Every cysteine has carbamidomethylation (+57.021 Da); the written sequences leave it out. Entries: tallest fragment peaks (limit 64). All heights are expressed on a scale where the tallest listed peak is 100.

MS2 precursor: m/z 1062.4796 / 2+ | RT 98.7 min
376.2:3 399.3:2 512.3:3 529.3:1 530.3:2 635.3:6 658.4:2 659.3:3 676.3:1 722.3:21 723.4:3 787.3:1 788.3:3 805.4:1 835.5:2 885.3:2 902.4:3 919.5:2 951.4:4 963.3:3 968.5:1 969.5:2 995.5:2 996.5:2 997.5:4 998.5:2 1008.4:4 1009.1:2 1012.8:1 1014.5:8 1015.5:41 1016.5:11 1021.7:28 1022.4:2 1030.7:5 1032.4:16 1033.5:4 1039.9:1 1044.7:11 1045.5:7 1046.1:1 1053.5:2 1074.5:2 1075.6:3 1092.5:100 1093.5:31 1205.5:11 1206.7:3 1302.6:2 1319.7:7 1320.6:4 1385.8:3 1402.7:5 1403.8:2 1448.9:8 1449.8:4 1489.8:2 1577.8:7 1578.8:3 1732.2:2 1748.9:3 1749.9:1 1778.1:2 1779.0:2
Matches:
  QAM(+15.99)SLEENLPCISCVSNR | 0.99
Modified residues: oxidation on M3
Formula: C84H142N26O32S3
Precursor error: +0.0 ppm
Share of listed intensity explained: 79%
Bond coverage: 12 of 17
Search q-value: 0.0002
Protein match: Plexin-B2 (PLXNB2, O15031)
Protein's organism: Homo sapiens
Neutral mass: 2122.945 Da
Order not shown by the fragments: Q1-A2, S4-L5, C14-V15, S16-R18
Peak labels:
* 376.2 = y3
* 635.3 = y5
* 722.3 = y6
* 835.5 = y7
* 995.5 = y8
* 1092.5 = y9
* 1205.5 = y10
* 1319.7 = y11
* 1448.9 = y12
* 1577.8 = y13
* 1778.1 = y15
* 963.3 = y16²⁺
* 676.3 = b6
* 805.4 = b7
* 919.5 = b8
* 1032.4 = b9
* 1402.7 = b12
* 1489.8 = b13
* 1748.9 = b15
* 1075.6 = y9-NH3
* 529.3 = b5-H2O
* 530.3 = b5-NH3
* 658.4 = b6-H2O
* 659.3 = b6-NH3
* 788.3 = b7-NH3
* 902.4 = b8-NH3
* 1014.5 = b9-H2O
* 1015.5 = b9-NH3
* 1385.8 = b12-NH3
* 723.4 = y6 13C
* 1016.5 = b9-NH3 13C
* 1033.5 = b9 13C
* 1093.5 = y9 13C
* 1206.7 = y10 13C
* 1320.6 = y11 13C
* 1403.8 = b12 13C
* 1449.8 = y12 13C
* 1578.8 = y13 13C
* 1749.9 = b15 13C
* 1779.0 = y15 13C

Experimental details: Organism of origin: Homo sapiens. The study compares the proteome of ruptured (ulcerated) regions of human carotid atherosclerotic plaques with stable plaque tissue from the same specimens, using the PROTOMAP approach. The peptides result from digestion with trypsin. MS/MS fragmentation: CID. Expect fragment mass errors of up to 0.5 m/z.